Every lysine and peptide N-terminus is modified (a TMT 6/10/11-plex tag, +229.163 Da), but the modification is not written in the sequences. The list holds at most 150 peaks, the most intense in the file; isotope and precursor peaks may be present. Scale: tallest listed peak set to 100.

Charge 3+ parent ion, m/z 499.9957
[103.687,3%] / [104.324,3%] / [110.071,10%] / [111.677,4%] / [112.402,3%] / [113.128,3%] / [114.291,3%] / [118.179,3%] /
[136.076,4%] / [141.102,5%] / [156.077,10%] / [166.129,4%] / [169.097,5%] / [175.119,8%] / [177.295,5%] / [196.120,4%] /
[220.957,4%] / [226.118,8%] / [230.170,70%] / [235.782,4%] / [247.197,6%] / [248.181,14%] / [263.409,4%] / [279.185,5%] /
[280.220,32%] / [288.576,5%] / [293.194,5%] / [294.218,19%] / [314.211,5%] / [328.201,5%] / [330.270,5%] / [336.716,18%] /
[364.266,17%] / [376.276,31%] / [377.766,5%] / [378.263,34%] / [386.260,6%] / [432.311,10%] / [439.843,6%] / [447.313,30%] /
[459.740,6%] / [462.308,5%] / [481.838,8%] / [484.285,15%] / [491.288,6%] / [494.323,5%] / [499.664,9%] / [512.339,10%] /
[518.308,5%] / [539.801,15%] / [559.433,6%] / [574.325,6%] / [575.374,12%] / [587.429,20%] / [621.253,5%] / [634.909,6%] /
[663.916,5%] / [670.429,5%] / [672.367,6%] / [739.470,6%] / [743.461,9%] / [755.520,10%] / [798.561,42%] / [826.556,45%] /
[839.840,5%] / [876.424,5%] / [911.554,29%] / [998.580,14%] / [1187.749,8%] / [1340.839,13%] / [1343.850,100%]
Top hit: KPAAPQAK, 99%
Share of listed intensity explained: 45%
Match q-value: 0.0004
Taxon: Canis lupus
Residues the ladder does not order: P2-A3
Peak annotations: tag ion at 230.170, b1²⁺ at 294.218, y4-NH3²⁺ at 328.201, y4²⁺ at 336.716, y1 at 376.276, b3²⁺ at 378.263, y2 at 447.313, b5²⁺ at 462.308, prec-NH3³⁺ at 494.323, a1 at 559.433, y3 at 575.374, b1 at 587.429, y5 at 743.461, b3 at 755.520, a4 at 798.561, b4 at 826.556, y7 at 911.554

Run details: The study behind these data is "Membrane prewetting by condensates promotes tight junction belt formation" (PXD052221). This sample is of Canis lupus familiaris origin. Experimental condition: strain: MDCK-II. Protease used: trypsin. Spectra were acquired on Orbitrap Fusion Lumos.